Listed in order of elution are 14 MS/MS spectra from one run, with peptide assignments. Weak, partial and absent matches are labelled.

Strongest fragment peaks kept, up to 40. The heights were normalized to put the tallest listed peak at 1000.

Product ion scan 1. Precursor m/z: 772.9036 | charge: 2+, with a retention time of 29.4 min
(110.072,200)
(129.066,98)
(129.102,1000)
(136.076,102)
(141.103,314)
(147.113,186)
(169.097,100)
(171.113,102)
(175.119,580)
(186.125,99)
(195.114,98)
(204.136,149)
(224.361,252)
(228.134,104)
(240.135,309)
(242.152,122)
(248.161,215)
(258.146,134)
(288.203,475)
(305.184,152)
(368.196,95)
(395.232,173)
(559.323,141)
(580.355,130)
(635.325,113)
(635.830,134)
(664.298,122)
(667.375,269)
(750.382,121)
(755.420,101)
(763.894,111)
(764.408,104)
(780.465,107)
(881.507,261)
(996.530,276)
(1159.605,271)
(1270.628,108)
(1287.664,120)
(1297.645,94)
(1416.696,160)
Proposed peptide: KEQYDTLSK[+57.0215]FTK [0.90]
Mass error: +2.9 ppm
From protein: Iron-siderophore ABC transporter substrate-binding protein (OGH68_30810, A0ABY6IEI3)
Annotated peaks: [(147.113, "y1"), (248.161, "y2"), (395.232, "y3"), (580.355, "y4"), (667.375, "y5"), (780.465, "y6"), (881.507, "y7"), (996.530, "y8"), (1159.605, "y9"), (1287.664, "y10"), (1416.696, "y11"), (258.146, "b2"), (664.298, "b5"), (1297.645, "b10"), (129.102, "y1-H2O"), (1270.628, "y10-NH3"), (635.325, "y10-H2O++"), (635.830, "y10-NH3++"), (240.135, "b2-H2O"), (368.196, "b3-H2O"), (763.894, "prec-H2O++"), (136.076, "imm. Y")]

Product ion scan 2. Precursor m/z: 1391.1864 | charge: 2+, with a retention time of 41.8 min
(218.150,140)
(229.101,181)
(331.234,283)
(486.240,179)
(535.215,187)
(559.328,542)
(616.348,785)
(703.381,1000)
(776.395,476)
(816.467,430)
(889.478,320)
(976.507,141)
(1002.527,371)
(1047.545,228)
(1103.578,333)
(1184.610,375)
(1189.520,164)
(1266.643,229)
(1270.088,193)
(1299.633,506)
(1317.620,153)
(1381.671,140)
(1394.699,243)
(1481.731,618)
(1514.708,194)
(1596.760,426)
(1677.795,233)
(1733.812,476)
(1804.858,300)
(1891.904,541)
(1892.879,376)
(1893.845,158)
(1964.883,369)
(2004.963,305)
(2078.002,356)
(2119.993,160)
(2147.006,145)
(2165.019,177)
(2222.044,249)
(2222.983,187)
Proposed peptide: IKYGAQDISAHDSGAYTGEISGPMLAK picked at isotope +1 [0.99]
From protein: Triosephosphate isomerase (tpiA, A0ABY6I3E8)
Annotated peaks: [(218.150, "y2"), (331.234, "y3"), (559.328, "y5"), (616.348, "y6"), (703.381, "y7"), (816.467, "y8"), (1002.527, "y10"), (1103.578, "y11"), (1266.643, "y12"), (1394.699, "y14"), (1481.731, "y15"), (1596.760, "y16"), (1733.812, "y17"), (1804.858, "y18"), (1891.904, "y19"), (2004.963, "y20"), (2119.993, "y21"), (1270.088, "y25++"), (776.395, "b7"), (889.478, "b8"), (976.507, "b9"), (1047.545, "b10"), (1184.610, "b11"), (1299.633, "b12"), (1514.708, "b15"), (1677.795, "b16"), (1964.883, "b19"), (2078.002, "b20"), (2165.019, "b21"), (2222.044, "b22"), (1317.620, "b26++"), (2147.006, "b21-H2O"), (1381.671, "prec-H2O++"), (229.101, "int PM")]

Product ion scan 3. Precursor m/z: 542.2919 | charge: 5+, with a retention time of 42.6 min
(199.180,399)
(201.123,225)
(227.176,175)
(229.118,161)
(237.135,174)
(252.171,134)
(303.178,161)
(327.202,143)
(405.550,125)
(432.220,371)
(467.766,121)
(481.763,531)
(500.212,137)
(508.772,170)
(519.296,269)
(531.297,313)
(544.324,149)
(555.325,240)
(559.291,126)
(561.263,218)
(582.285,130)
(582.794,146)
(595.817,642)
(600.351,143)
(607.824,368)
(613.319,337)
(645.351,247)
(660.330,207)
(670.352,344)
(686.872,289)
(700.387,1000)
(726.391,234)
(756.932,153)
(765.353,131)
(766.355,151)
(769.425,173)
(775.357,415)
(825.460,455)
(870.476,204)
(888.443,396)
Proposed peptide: GGGRGDLIVHVEVTTPTKLDVEQER picked at isotope +2 [0.99]
From protein: Chaperone protein DnaJ (dnaJ, A0ABY6I510)
Annotated peaks: [(432.220, "y3"), (561.263, "y4"), (660.330, "y5"), (775.357, "y6"), (888.443, "y7"), (508.772, "y8++"), (559.291, "y9++"), (607.824, "y10++"), (405.550, "y10+++"), (726.391, "b8"), (825.460, "b9"), (481.763, "b10++"), (531.297, "b11++"), (595.817, "b12++"), (645.351, "b13++"), (686.872, "b14-H2O++"), (199.180, "int LI-CO"), (201.123, "int VT"), (227.176, "int LI"), (229.118, "int DL"), (237.135, "int VH"), (327.202, "int PTK")]

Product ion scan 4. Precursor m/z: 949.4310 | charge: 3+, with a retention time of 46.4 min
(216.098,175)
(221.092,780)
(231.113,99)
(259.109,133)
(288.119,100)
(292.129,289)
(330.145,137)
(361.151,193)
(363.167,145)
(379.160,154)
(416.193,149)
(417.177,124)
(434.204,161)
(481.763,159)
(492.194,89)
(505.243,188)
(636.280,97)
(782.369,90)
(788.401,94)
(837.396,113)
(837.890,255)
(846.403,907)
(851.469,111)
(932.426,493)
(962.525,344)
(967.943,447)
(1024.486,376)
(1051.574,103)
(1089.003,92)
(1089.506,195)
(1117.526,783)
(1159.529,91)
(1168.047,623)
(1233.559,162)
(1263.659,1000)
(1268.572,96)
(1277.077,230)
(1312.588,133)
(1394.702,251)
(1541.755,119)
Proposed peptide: GYASMTGELAGDQWNEGDVSC[+57.0215]SVVRR picked at isotope +2 [0.90]
From protein: Adenylosuccinate lyase (purB, A0ABY6I271)
Annotated peaks: [(962.525, "y8"), (481.763, "y8++"), (782.369, "y13++"), (846.403, "y14++"), (932.426, "y16++"), (967.943, "y17++"), (1024.486, "y18++"), (1089.003, "y19++"), (1117.526, "y20++"), (1168.047, "y21++"), (1233.559, "y22++"), (1277.077, "y23++"), (1312.588, "y24++"), (221.092, "b2"), (292.129, "b3"), (379.160, "b4"), (837.396, "y14-H2O++"), (837.890, "y14-NH3++"), (1159.529, "y21-NH3++"), (1268.572, "y23-NH3++"), (361.151, "b4-H2O"), (492.194, "b5-H2O"), (288.119, "int TGE"), (1089.506, "y19++ isotope")]

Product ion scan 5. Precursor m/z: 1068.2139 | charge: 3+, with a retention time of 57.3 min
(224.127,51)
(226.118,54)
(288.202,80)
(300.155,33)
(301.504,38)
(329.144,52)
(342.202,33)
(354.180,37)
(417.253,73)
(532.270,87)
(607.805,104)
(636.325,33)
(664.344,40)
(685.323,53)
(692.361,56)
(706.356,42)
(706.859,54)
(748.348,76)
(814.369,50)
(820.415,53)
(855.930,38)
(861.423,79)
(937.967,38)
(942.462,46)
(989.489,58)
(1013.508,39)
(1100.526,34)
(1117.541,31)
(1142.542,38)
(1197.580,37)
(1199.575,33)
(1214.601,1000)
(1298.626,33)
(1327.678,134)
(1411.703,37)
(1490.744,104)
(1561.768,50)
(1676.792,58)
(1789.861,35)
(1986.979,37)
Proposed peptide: AEQAEREKAEGVILDAYLPQQLTDDELR picked at isotope +2 [0.99]
Annotated peaks: [(288.202, "y2"), (417.253, "y3"), (532.270, "y4"), (748.348, "y6"), (861.423, "y7"), (989.489, "y8"), (1117.541, "y9"), (1214.601, "y10"), (607.805, "y10++"), (1327.678, "y11"), (664.344, "y11++"), (1490.744, "y12"), (1561.768, "y13"), (1676.792, "y14"), (1789.861, "y15"), (329.144, "b3"), (685.323, "b6"), (814.369, "b7"), (942.462, "b8"), (1013.508, "b9"), (1142.542, "b10"), (1199.575, "b11"), (1298.626, "b12"), (1411.703, "b13"), (706.356, "b13++"), (820.415, "b15++"), (855.930, "b16++"), (1986.979, "b18"), (1100.526, "y9-NH3"), (1197.580, "y10-NH3"), (226.118, "int PQ"), (300.155, "int LDA"), (342.202, "int ILD"), (706.859, "b13++ isotope")]

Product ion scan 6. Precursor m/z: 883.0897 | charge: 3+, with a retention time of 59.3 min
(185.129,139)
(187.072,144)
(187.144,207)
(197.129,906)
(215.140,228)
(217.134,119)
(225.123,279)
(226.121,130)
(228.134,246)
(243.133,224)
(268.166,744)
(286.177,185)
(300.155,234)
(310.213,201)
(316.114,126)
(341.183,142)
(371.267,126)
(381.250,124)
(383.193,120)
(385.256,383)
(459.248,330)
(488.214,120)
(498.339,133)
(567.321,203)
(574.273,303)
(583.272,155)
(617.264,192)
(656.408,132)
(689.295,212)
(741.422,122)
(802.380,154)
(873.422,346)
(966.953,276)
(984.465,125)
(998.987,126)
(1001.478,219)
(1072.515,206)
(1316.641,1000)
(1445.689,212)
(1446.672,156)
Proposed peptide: LTAIDAEPTAAM[+15.9949]EPFAQALDDFHR picked at isotope +1 [0.99]
From protein: Ferritin-like domain-containing protein (OGH68_24130, A0ABY6IB73)
Annotated peaks: [(459.248, "y3"), (574.273, "y4"), (689.295, "y5"), (802.380, "y6"), (873.422, "y7"), (1001.478, "y8"), (1072.515, "y9"), (1316.641, "y11"), (1445.689, "y12"), (966.953, "y17++"), (215.140, "b2"), (286.177, "b3"), (984.465, "y8-NH3"), (197.129, "b2-H2O"), (268.166, "b3-H2O"), (381.250, "b4-H2O"), (567.321, "b6-H2O"), (187.144, "a2"), (185.129, "int AI"), (187.072, "int DA"), (300.155, "int AID"), (316.114, "int DAE"), (341.183, "int PTAA"), (617.264, "int PTAAM[+15.9949]E")]

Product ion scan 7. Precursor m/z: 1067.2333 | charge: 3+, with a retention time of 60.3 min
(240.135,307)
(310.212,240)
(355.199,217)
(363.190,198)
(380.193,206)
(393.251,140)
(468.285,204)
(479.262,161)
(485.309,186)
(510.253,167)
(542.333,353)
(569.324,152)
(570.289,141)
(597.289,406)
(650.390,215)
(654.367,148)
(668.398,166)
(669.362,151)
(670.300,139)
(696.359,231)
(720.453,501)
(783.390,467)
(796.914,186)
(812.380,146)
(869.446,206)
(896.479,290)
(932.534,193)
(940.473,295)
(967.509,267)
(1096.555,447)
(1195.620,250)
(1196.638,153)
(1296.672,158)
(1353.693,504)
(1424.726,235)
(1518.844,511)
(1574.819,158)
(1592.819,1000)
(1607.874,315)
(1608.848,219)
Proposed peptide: GTPVITVKPN[+0.9840]SAAVEAAPAAGTVEALSVSFSEK [0.30]; alternatively none of these [0.70]
Annotated peaks: [(363.190, "y3"), (510.253, "y4"), (597.289, "y5"), (696.359, "y6"), (783.390, "y7"), (896.479, "y8"), (967.509, "y9"), (1096.555, "y10"), (1195.620, "y11"), (1296.672, "y12"), (1353.693, "y13"), (1424.726, "y14"), (1592.819, "y16"), (796.914, "y16++"), (355.199, "b4"), (468.285, "b5"), (569.324, "b6"), (668.398, "b7"), (1607.874, "b17"), (1574.819, "y16-H2O"), (650.390, "b7-H2O"), (240.135, "int AAP"), (310.212, "int PVI")]

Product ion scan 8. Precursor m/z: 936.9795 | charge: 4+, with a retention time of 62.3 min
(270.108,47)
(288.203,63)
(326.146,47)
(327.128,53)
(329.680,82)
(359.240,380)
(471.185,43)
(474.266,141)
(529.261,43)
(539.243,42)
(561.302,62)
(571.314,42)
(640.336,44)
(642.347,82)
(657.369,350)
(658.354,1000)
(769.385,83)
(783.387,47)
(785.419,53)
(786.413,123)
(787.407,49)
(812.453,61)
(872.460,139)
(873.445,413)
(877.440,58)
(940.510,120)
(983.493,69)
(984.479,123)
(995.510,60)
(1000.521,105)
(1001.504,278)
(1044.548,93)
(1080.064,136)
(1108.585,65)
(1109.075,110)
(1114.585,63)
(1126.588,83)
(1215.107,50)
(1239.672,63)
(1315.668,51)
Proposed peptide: AKAEELGLQWIAEIGAHGNVAGPDNSLQSQPSN[+0.9840]AIR picked at isotope +2 [0.90]
Annotated peaks: [(288.203, "y2"), (359.240, "y3"), (474.266, "y4"), (561.302, "y5"), (658.354, "y6"), (329.680, "y6++"), (786.413, "y7"), (873.445, "y8"), (1001.504, "y9"), (1114.585, "y10"), (1315.668, "y12"), (529.261, "b5"), (642.347, "b6"), (812.453, "b8"), (940.510, "b9"), (1126.588, "b10"), (1239.672, "b11"), (1044.548, "b20++"), (1080.064, "b21++"), (1108.585, "b22++"), (640.336, "y6-H2O"), (769.385, "y7-NH3"), (983.493, "y9-H2O"), (984.479, "y9-NH3"), (270.108, "int GPD"), (327.128, "int PDN")]

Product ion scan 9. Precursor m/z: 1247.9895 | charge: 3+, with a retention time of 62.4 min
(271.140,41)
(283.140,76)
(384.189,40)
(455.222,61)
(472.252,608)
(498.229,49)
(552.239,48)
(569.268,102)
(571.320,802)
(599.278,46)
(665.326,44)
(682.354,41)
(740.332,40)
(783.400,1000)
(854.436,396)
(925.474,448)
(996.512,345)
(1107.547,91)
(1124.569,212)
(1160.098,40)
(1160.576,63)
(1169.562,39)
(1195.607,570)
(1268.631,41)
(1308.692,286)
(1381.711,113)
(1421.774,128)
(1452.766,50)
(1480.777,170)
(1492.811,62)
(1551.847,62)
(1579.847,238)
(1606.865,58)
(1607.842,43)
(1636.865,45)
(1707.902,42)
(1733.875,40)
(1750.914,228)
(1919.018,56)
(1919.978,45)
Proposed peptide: AINDNAADDIRVLVVGNPANTNALIAQAAAPDVPAER picked at isotope +2 [0.90]
From protein: Malate dehydrogenase (mdh, A0ABY6IAB7)
Annotated peaks: [(472.252, "y4"), (571.320, "y5"), (783.400, "y7"), (854.436, "y8"), (925.474, "y9"), (996.512, "y10"), (1124.569, "y11"), (1195.607, "y12"), (1308.692, "y13"), (1421.774, "y14"), (1492.811, "y15"), (1606.865, "y16"), (1707.902, "y17"), (599.278, "b6"), (1169.562, "b11"), (1268.631, "b12"), (1381.711, "b13"), (1480.777, "b14"), (1579.847, "b15"), (1636.865, "b16"), (1750.914, "b17"), (1160.098, "b23++"), (455.222, "y4-NH3"), (1107.547, "y11-NH3"), (682.354, "b13-H2O++"), (1733.875, "b17-NH3"), (1551.847, "a15"), (271.140, "int VGN"), (283.140, "int NPA"), (384.189, "int PANT"), (498.229, "int PANTN"), (569.268, "int PANTNA")]

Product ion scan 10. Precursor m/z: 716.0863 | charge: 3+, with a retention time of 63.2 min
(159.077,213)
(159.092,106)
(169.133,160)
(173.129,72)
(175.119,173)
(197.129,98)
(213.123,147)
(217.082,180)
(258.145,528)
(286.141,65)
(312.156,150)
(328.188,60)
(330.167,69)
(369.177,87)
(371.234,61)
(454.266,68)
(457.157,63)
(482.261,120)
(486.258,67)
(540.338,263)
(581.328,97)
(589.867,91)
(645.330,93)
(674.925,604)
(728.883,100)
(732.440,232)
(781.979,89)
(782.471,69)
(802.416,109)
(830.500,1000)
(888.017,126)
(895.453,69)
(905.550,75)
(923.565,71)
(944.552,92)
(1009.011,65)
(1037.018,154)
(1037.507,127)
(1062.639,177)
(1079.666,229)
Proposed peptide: TGVLDPVDGLVPVAAPLSIRR picked at isotope +1 [0.99]
Annotated peaks: [(175.119, "y1"), (1079.666, "y10"), (540.338, "y10++"), (589.867, "y11++"), (674.925, "y13++"), (732.440, "y14++"), (781.979, "y15++"), (830.500, "y16++"), (888.017, "y17++"), (944.552, "y18++"), (159.077, "b2"), (258.145, "b3"), (371.234, "b4"), (486.258, "b5"), (1062.639, "y10-NH3"), (169.133, "int PV-CO"), (197.129, "int PV"), (286.141, "int DGL"), (312.156, "int DPV"), (328.188, "int VLD"), (369.177, "int PVDG"), (482.261, "int PVDGL"), (581.328, "int PVDGLV")]

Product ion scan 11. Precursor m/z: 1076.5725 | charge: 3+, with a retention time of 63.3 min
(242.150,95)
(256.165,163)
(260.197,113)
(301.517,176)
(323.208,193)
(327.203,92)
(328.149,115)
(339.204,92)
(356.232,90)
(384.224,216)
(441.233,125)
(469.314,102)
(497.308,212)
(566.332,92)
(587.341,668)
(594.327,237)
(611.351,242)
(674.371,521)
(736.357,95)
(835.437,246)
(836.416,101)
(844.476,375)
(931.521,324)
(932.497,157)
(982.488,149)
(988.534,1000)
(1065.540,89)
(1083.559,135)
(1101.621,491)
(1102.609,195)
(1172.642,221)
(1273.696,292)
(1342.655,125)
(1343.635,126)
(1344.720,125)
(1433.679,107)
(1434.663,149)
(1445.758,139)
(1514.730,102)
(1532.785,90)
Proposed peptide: LAAAGLNPPKGPDGSVFTGMATAIGSGISPTELK picked at isotope +2 [0.99]
Annotated peaks: [(260.197, "y2"), (587.341, "y5"), (674.371, "y6"), (844.476, "y8"), (988.534, "y10"), (1101.621, "y11"), (1172.642, "y12"), (1273.696, "y13"), (1344.720, "y14"), (1532.785, "y16"), (256.165, "b3"), (327.203, "b4"), (384.224, "b5"), (497.308, "b6"), (611.351, "b7"), (1445.758, "b16"), (594.327, "b7-NH3"), (469.314, "a6"), (242.150, "int AGL"), (323.208, "int PPK"), (328.149, "int PTE"), (441.233, "int PTEL")]

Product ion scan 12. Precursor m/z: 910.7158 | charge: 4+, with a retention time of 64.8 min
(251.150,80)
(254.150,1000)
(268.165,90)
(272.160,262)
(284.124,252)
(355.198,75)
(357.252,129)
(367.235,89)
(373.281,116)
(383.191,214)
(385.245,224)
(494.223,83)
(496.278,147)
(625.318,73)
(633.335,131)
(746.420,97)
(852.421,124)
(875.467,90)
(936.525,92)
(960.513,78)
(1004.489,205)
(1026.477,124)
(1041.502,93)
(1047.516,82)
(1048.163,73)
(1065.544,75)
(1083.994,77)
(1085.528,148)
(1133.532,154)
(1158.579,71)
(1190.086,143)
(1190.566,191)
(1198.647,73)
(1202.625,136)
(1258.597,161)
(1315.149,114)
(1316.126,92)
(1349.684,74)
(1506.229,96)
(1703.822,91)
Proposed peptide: ATVILEPDAVLHLVDSC[+57.0215]TPQEFHEERYDLLK picked at isotope +2 [0.99]
Annotated peaks: [(373.281, "y3"), (936.525, "y7"), (1065.544, "y8"), (1202.625, "y9"), (1349.684, "y10"), (1703.822, "y13"), (852.421, "y13++"), (1026.477, "y16++"), (1083.994, "y17++"), (1133.532, "y18++"), (1258.597, "y20++"), (1315.149, "y21++"), (1506.229, "y25++"), (1004.489, "y25+++"), (1047.516, "y26+++"), (272.160, "b3"), (385.245, "b4"), (254.150, "b3-H2O"), (367.235, "b4-H2O"), (357.252, "a4"), (251.150, "int LH"), (284.124, "int PDA"), (383.191, "int PDAV"), (496.278, "int PDAVL"), (633.335, "int PDAVLH")]

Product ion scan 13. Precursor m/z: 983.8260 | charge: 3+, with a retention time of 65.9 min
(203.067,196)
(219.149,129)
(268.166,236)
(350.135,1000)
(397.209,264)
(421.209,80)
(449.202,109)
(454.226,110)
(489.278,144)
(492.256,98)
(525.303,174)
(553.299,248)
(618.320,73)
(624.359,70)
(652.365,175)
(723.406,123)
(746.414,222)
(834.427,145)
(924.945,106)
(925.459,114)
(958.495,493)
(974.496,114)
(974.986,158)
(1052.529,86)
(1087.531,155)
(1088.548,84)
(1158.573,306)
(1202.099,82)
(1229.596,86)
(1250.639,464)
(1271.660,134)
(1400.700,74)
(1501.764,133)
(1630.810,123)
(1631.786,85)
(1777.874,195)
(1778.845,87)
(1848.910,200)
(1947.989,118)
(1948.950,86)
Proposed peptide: SDFVPGLEGVVAFETEIAEPDKEGGSLR picked at isotope +1 [0.99]
From protein: citrate synthase (unknown stereospecificity) (OGH68_15845, A0ABY6I728)
Annotated peaks: [(489.278, "y5"), (618.320, "y6"), (746.414, "y7"), (958.495, "y9"), (1087.531, "y10"), (1158.573, "y11"), (1271.660, "y12"), (1400.700, "y13"), (1501.764, "y14"), (1630.810, "y15"), (1777.874, "y16"), (1848.910, "y17"), (924.945, "y17++"), (1947.989, "y18"), (974.496, "y18++"), (1052.529, "y20++"), (1202.099, "y23++"), (1250.639, "y24++"), (203.067, "b2"), (350.135, "b3"), (449.202, "b4"), (421.209, "a4"), (268.166, "int PGL"), (397.209, "int PGLE"), (454.226, "int PGLEG"), (553.299, "int PGLEGV")]

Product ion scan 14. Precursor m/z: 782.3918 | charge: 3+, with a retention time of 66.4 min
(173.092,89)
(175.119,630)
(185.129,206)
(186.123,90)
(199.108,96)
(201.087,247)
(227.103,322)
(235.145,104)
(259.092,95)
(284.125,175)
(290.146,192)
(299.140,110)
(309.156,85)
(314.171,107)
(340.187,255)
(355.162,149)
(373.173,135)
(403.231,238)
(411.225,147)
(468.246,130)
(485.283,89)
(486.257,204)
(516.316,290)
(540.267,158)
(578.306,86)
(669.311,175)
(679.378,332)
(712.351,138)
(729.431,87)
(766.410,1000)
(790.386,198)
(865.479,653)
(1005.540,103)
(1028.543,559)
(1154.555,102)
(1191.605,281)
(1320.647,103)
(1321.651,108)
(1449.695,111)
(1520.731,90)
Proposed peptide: IAETAPEIAEEYYVSYLLDR [0.99]
Mass error: +2.6 ppm
Annotated peaks: [(175.119, "y1"), (290.146, "y2"), (403.231, "y3"), (516.316, "y4"), (679.378, "y5"), (766.410, "y6"), (865.479, "y7"), (1028.543, "y8"), (1191.605, "y9"), (1320.647, "y10"), (1449.695, "y11"), (1520.731, "y12"), (185.129, "b2"), (314.171, "b3"), (486.257, "b5"), (712.351, "b7"), (1154.555, "b11"), (468.246, "b5-H2O"), (173.092, "int TA"), (199.108, "int PE-CO"), (201.087, "int AE"), (227.103, "int PE"), (259.092, "int EE"), (340.187, "int PEI"), (373.173, "int AETA"), (411.225, "int APEI"), (540.267, "int PEIAE"), (669.311, "int PEIAEE"), (1321.651, "y10 isotope")]

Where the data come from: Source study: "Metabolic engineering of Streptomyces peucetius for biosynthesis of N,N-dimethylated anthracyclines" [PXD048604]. Organism(s): Streptomyces peucetius subsp. caesius. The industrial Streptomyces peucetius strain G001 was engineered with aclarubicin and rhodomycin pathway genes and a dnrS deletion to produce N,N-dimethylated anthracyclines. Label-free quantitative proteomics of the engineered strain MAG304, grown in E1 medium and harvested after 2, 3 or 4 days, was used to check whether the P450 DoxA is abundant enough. The digestion used trypsin. Spectra were recorded on Q Exactive HF using HCD fragmentation.